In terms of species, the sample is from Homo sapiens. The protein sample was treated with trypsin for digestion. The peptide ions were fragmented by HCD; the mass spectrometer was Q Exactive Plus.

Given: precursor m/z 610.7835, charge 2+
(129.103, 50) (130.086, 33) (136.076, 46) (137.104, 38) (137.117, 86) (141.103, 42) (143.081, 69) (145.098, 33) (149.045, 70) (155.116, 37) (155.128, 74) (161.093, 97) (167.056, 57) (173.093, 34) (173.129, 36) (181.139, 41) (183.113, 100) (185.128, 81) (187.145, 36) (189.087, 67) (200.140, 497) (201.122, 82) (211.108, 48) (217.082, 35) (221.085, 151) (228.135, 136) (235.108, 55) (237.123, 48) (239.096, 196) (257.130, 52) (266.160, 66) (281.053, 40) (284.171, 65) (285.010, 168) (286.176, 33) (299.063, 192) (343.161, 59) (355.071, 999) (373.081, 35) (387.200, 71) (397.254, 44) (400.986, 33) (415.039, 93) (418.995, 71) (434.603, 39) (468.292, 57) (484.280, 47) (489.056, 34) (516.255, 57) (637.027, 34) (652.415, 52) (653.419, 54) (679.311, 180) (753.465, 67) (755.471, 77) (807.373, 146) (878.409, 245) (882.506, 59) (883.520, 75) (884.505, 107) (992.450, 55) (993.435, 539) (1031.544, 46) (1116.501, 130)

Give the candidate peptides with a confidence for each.
NLDAQYEMAR[Label:13C(6)15N(4)]
Conf.: 0.99
Competing matches: n/a

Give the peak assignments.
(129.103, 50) [?] (130.086, 33) [?] (136.076, 46) [Y immonium] (137.104, 38) [?] (137.117, 86) [?] (141.103, 42) [?] (143.081, 69) [?] (145.098, 33) [?] (149.045, 70) [?] (155.116, 37) [?] (155.128, 74) [?] (161.093, 97) [?] (167.056, 57) [?] (173.093, 34) [?] (173.129, 36) [?] (181.139, 41) [?] (183.113, 100) [?] (185.128, 81) [y1] (187.145, 36) [?] (189.087, 67) [?] (200.140, 497) [a2] (201.122, 82) [?] (211.108, 48) [b2-NH3] (217.082, 35) [?] (221.085, 151) [?] (228.135, 136) [b2] (235.108, 55) [?] (237.123, 48) [?] (239.096, 196) [?] (257.130, 52) [?] (266.160, 66) [?] (281.053, 40) [?] (284.171, 65) [?] (285.010, 168) [?] (286.176, 33) [?] (299.063, 192) [?] (343.161, 59) [b3] (355.071, 999) [?] (373.081, 35) [?] (387.200, 71) [y3] (397.254, 44) [?] (400.986, 33) [?] (415.039, 93) [?] (418.995, 71) [?] (434.603, 39) [?] (468.292, 57) [?] (484.280, 47) [?] (489.056, 34) [?] (516.255, 57) [y4] (637.027, 34) [?] (652.415, 52) [?] (653.419, 54) [?] (679.311, 180) [y5] (753.465, 67) [?] (755.471, 77) [?] (807.373, 146) [y6] (878.409, 245) [y7] (882.506, 59) [?] (883.520, 75) [?] (884.505, 107) [?] (992.450, 55) [?] (993.435, 539) [y8] (1031.544, 46) [?] (1116.501, 130) [?]

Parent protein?
Arginine/serine-rich coiled-coil protein 2 (RSRC2, Q7L4I2), residues 402 to 411.

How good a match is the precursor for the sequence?
The error is -0.5 ppm relative to the theoretical m/z of 610.7838.

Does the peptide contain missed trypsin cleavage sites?
Missed sites: 0.

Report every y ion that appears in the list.
y1, y3, y4, y5, y6, y7 and y8.